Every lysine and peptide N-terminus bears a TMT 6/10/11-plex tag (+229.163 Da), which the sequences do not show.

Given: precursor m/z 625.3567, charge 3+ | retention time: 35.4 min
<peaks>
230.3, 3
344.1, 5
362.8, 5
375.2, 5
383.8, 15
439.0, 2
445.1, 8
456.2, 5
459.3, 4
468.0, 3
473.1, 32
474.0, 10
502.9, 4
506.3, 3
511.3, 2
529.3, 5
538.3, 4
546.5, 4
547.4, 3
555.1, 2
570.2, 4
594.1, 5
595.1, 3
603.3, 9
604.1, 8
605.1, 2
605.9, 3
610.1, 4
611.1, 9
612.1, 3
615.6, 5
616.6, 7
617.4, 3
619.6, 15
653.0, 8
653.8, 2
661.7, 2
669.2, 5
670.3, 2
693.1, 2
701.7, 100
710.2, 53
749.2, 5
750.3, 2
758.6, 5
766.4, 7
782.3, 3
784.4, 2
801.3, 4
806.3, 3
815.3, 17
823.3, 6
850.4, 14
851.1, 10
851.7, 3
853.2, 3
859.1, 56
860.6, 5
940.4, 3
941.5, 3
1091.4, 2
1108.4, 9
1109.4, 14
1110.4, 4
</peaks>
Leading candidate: NEHRPASALVNPLAR [99%]
Calculated monoisotopic mass: 1873.0485 Da; Mass error: -0.1 ppm; Intensity explained: 58%; Bond coverage: 12 of 14; Protein's organism: Homo sapiens; Precursor neutral mass: 1873.048 Da
Annotation:
mz,ion
570.2,y5
669.2,y6
782.3,y7
853.2,y8
940.4,y9
1108.4,y11
701.7,y13++
344.1,b1
473.1,b2
610.1,b3
766.4,b4
383.8,b4++
603.3,b9++
653.0,b10++
710.2,b11++
815.3,b13++
850.4,b14++
445.1,a2
619.6,precursor-H2O+++
474.0,b2 iso1
670.3,y6 iso1

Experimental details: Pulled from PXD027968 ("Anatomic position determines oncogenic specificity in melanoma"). The biological source of the sample is Homo sapiens. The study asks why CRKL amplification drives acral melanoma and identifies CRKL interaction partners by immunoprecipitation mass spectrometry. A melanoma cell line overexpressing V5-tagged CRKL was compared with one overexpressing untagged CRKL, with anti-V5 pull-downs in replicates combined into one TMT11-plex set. Sample conditions: strain: WM3918; material: melanoma cells; genotype: CRKL overexpression; extract: anti-V5 immunoprecipitation; multiplexed groups: V5-tagged CRKL bait (6 replicates) and untagged CRKL control (5 replicates). Protein cleavage by trypsin. Which instrument and fragmentation? Orbitrap Fusion Lumos and CID. Fragment tolerance: 0.5 m/z.